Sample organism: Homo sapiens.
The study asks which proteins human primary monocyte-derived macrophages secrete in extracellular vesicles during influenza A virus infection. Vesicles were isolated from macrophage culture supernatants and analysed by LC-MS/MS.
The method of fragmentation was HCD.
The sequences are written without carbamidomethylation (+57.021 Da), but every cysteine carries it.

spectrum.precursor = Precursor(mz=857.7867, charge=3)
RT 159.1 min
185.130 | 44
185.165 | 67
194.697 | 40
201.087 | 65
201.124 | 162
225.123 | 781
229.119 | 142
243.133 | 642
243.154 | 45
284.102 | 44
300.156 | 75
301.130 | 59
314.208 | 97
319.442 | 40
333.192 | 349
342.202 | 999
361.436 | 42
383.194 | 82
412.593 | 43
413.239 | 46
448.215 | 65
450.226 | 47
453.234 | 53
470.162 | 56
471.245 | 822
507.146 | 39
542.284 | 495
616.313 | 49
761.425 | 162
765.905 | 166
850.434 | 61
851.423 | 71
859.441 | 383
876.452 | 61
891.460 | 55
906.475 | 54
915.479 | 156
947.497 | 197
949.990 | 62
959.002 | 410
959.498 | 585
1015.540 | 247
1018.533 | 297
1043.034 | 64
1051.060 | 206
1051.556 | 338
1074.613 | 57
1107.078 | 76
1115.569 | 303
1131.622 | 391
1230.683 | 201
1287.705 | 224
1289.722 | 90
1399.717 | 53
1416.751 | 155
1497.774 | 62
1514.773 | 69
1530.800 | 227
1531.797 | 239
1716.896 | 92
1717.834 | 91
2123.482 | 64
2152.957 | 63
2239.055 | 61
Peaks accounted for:
185.130,int AI
201.087,int EA
201.124,int IS
225.123,b2-18
229.119,int VE
243.133,b2
300.156,int VEA
301.130,int WN
314.208,a3
342.202,b3
413.239,int LVEA
453.234,b4-18
471.245,b4
542.284,b5
616.313,y5-17
761.425,y6
765.905,y14(2+)
850.434,y15-17(2+)
859.441,y7-17
876.452,y7
906.475,y16-18(2+)
915.479,y16(2+)
947.497,y8
949.990,y17-18(2+)
959.002,y17(2+)
959.498,y17(2+) M+1
1015.540,y18(2+)
1018.533,y9
1051.060,y19(2+)
1051.556,y19(2+) M+1
1107.078,y20-17(2+)
1115.569,y20(2+)
1131.622,y10
1230.683,y11
1287.705,y12
1399.717,y13-17
1416.751,y13
1530.800,y14
1531.797,y14 M+1
1716.896,y15
Likeliest peptide: [+42.0106]-SLVEAISLWNEGVLAADKKDWKG
How sure: very strong
PTMs: acetylation on the N-terminus
Calculated monoisotopic mass: 2570.3381 Da
Neutral mass: 2570.338 Da